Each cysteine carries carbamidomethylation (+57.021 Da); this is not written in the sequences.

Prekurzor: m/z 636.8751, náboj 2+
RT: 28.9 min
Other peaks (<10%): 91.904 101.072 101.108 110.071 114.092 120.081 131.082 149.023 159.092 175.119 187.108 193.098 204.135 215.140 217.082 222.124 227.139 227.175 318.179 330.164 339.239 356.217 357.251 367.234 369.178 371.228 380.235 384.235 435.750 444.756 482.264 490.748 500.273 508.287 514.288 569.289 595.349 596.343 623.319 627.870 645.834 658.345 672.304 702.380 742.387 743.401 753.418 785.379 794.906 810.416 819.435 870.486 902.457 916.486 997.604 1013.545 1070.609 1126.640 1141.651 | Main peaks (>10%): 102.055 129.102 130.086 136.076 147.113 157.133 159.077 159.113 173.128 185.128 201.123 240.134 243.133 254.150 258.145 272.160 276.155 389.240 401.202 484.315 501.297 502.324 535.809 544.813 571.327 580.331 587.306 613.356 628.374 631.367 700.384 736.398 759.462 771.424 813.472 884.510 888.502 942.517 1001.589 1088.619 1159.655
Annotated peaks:
- y1, 147.113
- y2, 276.155
- y3, 389.240
- y4, 502.324
- y5, 631.367
- y6, 759.462
- y6++, 380.235
- y7, 888.502
- y7++, 444.756
- y8, 1001.589
- y8++, 501.297
- y9, 1088.619
- y9++, 544.813
- y10, 1159.655
- y10++, 580.331
- b2, 185.128
- b3, 272.160
- b5, 514.288
- b7, 771.424
- b8, 884.510
- b10, 1126.640
- y1-H2O, 129.102
- y1-NH3, 130.086
- y2-H2O, 258.145
- y3-H2O, 371.228
- y4-H2O, 484.315
- y5-H2O, 613.356
- y7-H2O, 870.486
- y7-H2O++, 435.750
- y9-H2O, 1070.609
- y9-H2O++, 535.809
- y10-H2O, 1141.651
- y10-H2O++, 571.327
- b3-H2O, 254.150
- b4-H2O, 367.234
- b7-H2O, 753.418
- a2, 157.133
- precursor-H2O++, 627.870
- internal AS-CO, 131.082
- internal AS, 159.077
- internal SL-CO, 173.128
- internal SL, 201.123
- internal LE-CO, 215.140
- internal LL, 227.175
- internal LE, 243.133
- internal SLE, 330.164
- internal ELL, 356.217
- internal ASLE, 401.202
- internal LEKE, 500.273
- immonium K, 101.108
- immonium E, 102.055
- precursor-H2O++ M+1, 628.374
Top candidate: IASLEKELLEK [0.99]
Modified residues: none
Elemental formula: C57H101N13O19
Calculated monoisotopic mass: 1271.7337 Da
Precursor error: +1.6 ppm
Share of listed intensity explained: 77%
Cleavages seen: 10 of 10
Source protein: U3 small nucleolar ribonucleoprotein protein MPP10 (MPHOSPH10, O00566)
Organism: Homo sapiens
Residues whose order the peaks leave open: none

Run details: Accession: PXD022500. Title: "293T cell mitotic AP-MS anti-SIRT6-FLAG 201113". The sample was obtained from Homo sapiens. The digest was prepared with trypsin. The measurements used Q Exactive HF as the mass spectrometer and HCD for fragmentation.